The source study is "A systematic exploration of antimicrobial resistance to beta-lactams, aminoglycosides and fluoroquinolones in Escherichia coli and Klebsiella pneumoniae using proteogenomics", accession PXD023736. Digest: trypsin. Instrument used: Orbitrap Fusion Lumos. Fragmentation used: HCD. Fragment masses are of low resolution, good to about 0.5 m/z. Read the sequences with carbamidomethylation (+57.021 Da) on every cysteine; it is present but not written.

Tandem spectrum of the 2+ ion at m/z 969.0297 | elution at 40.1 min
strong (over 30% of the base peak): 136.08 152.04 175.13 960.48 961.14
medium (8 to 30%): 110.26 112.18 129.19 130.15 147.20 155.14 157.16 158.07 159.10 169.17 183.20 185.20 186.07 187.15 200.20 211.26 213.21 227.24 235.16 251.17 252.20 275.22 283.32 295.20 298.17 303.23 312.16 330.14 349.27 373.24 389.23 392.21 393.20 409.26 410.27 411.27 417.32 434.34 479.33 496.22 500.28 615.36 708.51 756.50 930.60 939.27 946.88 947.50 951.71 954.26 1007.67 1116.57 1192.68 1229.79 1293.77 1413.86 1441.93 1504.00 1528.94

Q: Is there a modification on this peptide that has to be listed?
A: The answer is no.

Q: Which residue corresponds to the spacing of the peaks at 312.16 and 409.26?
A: Measured gap 97.10 versus residue mass 97.05: a match to proline (P).

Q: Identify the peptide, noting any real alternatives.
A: RYNPLTGQWILVSPHR
Assignment confidence: confident, 99%

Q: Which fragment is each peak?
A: Imm-H (110.26), a1 (129.19), Imm-Y (136.08), y1-H2O (157.16), Imm-W (159.10), y1 (175.13), y2-NH3 (295.20), b2-NH3 (303.23), y2 (312.16), y3-NH3 (392.21), y3 (409.26), b3-NH3 (417.32), b3 (434.34), y4-NH3 (479.33), y4 (496.22), y6 (708.51), b8 (930.60), parent-H2O²⁺ (960.48), y8 (1007.67), b9 (1116.57), y10 (1192.68), b10 (1229.79), y11 (1293.77), b12 (1441.93), y13 (1504.00), b13 (1528.94)

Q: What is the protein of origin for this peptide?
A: Galactose-1-phosphate uridylyltransferase (galT, P09148), residues 13 to 28.

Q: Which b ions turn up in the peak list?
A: b3, b8, b9, b10, b12 and b13.

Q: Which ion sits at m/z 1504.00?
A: For m/z 1504.00, the assignment is y13: the last 13 residues (PLTGQWILVSPHR), charge 1+.

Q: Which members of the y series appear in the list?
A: y1, y2, y3, y4, y6, y8, y10, y11 and y13.